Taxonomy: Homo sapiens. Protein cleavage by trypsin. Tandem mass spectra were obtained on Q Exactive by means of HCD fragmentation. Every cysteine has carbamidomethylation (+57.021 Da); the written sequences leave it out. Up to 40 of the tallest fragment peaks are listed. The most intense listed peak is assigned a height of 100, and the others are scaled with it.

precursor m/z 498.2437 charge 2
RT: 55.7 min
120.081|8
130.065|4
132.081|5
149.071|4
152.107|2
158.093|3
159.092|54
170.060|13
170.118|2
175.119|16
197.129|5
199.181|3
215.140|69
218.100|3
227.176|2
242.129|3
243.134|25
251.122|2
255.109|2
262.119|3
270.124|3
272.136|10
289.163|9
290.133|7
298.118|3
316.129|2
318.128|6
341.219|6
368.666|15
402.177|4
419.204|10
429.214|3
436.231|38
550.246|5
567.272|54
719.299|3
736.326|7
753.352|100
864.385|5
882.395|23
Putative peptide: LEWMFNR (almost certain)
PTMs: none; Chemical formula: C46H66N12O11S; Calculated mass: 994.4695 Da; Explained intensity: 88%; Cleavages seen: 6 of 6; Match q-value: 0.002; Taxon: Homo sapiens; Observed mass: 994.473 Da; Residues the ladder does not order: none
Peaks accounted for:
120.08: F immonium
158.09: y1-NH3
159.09: W immonium
175.12: y1
215.14: a2
243.13: b2
262.12: int(FN)
272.14: y2-NH3
289.16: y2
290.13: int(WM-CO)
298.12: int(EW-H2O)
316.13: int(EW)
318.13: int(WM)
368.67: y5-NH3++
419.20: y3-NH3
429.21: b3
436.23: y3
550.25: y4-NH3
567.27: y4
736.33: y5-NH3
753.35: y5
864.39: y6-H2O
882.40: y6